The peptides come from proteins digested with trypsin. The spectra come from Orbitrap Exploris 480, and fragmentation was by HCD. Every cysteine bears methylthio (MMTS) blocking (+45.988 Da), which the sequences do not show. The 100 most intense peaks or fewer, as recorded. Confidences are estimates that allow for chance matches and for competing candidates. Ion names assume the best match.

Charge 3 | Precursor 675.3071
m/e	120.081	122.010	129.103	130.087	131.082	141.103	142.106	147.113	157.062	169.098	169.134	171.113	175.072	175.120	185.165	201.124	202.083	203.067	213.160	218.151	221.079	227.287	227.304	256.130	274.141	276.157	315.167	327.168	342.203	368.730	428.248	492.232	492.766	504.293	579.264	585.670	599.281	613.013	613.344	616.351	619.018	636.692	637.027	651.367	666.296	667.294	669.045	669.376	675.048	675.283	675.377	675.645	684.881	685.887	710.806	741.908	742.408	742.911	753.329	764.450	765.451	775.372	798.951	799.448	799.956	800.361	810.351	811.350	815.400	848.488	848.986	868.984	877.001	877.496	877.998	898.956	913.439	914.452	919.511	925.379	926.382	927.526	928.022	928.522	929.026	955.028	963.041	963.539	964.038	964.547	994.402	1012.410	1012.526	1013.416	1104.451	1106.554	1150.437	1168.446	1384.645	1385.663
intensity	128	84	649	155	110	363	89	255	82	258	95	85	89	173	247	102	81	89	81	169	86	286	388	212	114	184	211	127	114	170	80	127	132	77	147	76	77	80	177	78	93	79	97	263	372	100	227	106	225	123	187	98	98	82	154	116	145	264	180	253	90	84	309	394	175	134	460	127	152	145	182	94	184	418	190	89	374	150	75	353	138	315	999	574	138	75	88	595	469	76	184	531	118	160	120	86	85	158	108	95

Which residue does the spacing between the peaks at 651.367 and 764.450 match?
The separation is 113.083, consistent with leucine or isoleucine (L/I) at residue mass 113.084.

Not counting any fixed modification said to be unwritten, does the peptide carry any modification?
Negative.

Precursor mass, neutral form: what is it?
2022.899 Da, which is the difference m/z − 1.00728 multiplied by 3.

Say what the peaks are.
147.113 is y1 | 276.157 is y2 | 492.232 is y4 | 579.264 is y5 | 666.296 is y6 | 753.329 is y7 | 810.351 is y8 | 925.379 is y9 | 1012.410 is y10 | 171.113 is b2 | 504.293 is b5 | 651.367 is b6 | 764.450 is b7 | 913.439 is b8 | 129.103 is y1-H2O | 130.087 is y1-NH3 | 994.402 is y10-H2O | 120.081 is imm. F | 667.294 is y6 M+1 | 765.451 is b7 M+1 | 811.350 is y8 M+1 | 926.382 is y9 M+1 | 1013.416 is y10 M+1

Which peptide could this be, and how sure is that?
LGPVHFICVSDGSSSSEEK (near certain)